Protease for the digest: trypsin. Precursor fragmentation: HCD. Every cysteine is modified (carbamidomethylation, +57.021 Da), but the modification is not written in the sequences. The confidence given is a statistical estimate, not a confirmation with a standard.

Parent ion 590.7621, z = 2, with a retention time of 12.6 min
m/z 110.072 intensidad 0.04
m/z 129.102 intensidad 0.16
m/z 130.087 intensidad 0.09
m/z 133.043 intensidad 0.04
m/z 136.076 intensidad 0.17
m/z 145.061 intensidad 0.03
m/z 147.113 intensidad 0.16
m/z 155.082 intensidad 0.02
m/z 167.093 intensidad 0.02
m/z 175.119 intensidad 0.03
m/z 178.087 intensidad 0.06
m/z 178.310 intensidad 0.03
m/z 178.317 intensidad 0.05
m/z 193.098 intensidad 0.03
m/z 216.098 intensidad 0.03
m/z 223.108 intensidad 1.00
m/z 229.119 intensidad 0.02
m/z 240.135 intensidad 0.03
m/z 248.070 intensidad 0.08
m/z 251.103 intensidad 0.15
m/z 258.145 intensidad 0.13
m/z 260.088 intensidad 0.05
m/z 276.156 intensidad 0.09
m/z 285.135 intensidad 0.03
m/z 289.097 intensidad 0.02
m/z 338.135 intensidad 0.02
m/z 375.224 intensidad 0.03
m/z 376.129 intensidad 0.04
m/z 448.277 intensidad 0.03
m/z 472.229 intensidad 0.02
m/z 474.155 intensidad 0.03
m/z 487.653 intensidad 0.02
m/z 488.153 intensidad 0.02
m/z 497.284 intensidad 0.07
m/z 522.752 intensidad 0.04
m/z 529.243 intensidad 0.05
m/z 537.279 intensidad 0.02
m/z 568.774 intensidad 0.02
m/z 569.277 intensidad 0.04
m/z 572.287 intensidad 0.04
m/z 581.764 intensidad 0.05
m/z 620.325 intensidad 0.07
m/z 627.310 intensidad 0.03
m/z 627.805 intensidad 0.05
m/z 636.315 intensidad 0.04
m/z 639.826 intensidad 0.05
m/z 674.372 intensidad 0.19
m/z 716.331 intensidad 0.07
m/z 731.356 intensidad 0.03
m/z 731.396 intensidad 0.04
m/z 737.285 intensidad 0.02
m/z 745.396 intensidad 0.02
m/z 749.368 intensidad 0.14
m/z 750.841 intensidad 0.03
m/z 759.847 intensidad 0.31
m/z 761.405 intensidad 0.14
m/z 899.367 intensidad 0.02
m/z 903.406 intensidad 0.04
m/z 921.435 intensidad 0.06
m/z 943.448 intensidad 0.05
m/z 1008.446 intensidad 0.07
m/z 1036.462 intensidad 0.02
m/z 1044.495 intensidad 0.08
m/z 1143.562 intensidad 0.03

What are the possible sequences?
SGDCSPETSLK
Estimated probability: 99%

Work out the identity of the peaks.
- y1, 147.113
- y4, 448.277
- y6, 674.372
- y7, 761.405
- y8, 921.435
- y9, 1036.462
- b2, 145.061
- b3, 260.088
- y1-H2O, 129.102
- y1-NH3, 130.087
- imm(C(cam)), 133.043

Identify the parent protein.
CD160 antigen (CD160, O95971), residues 65 to 75.

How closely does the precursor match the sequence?
Calculated m/z: 590.7612; error: +1.6 ppm.

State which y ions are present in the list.
y1, y4, y6, y7, y8 and y9.